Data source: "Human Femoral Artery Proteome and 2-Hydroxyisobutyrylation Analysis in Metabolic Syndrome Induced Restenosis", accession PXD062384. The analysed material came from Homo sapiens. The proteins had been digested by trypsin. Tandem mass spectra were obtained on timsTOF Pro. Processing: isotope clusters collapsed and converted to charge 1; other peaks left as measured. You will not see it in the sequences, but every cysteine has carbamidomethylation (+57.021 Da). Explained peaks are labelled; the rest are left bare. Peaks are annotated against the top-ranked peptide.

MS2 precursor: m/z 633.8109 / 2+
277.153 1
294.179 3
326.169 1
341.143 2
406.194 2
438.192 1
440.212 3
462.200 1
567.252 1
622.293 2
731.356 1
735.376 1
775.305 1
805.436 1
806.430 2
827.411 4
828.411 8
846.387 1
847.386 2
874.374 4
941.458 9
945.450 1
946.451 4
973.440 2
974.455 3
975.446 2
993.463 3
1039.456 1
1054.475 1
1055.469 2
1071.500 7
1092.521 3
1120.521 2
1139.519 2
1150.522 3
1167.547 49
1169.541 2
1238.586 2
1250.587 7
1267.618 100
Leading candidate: no confident match
Precursor neutral mass: 1265.607 Da